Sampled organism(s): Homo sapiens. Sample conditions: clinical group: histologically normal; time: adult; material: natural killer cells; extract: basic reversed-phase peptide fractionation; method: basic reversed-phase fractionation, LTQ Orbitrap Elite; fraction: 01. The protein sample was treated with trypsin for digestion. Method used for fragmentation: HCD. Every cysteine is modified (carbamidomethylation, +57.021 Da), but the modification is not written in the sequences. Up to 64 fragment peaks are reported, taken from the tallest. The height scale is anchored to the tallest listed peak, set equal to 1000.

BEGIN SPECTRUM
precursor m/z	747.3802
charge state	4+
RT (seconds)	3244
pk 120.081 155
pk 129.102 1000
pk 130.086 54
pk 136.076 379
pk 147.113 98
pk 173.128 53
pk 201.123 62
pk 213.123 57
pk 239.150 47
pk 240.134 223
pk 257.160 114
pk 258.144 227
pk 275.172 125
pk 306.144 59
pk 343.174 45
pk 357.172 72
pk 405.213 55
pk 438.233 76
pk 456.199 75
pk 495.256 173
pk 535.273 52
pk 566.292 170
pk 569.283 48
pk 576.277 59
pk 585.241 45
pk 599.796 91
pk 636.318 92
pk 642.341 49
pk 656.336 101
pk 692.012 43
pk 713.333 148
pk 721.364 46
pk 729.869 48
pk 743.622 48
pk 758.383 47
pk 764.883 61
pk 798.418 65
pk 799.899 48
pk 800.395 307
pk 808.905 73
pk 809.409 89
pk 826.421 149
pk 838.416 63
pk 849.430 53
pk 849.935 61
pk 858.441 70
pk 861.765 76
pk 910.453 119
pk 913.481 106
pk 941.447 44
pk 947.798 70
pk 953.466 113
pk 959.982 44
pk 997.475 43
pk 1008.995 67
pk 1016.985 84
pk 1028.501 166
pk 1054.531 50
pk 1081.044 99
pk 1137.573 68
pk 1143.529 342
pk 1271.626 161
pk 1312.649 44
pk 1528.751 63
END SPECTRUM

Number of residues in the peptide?
A total of 27 residues.

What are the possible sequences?
KEFGGGHIKDELFGTVKDDLSFAGYQK
Probability: 0.99
Lower-ranked matches: none in contention

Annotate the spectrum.
147.11 y1
275.17 y2
438.23 y3
495.26 y4
566.29 y5
800.40 y7
913.48 y8
1028.50 y9
1143.53 y10
1271.63 y11
636.32 y11^2
1528.75 y14
764.88 y14^2
838.42 y15^2
1016.99 y18^2
1081.04 y19^2
910.45 y25^3
953.47 y26^3
258.14 b2
405.21 b3
576.28 b6
713.33 b7
357.17 b7^2
826.42 b8
535.27 b10^2
599.80 b11^2
656.34 b12^2
729.87 b13^2
758.38 b14^2
808.91 b15^2
858.44 b16^2
692.01 b19^3
1137.57 b21^2
129.10 y1-H2O
130.09 y1-NH3
257.16 y2-H2O
240.13 b2-H2O
721.36 b13-NH3^2
799.90 b15-H2O^2
849.43 b16-H2O^2
849.94 b16-NH3^2
173.13 internal TV-CO
201.12 internal TV
306.14 internal FGT
120.08 immonium F
136.08 immonium Y
809.41 b15^2+i

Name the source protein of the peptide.
Twinfilin-2 (TWF2, Q6IBS0), residues 110 to 136.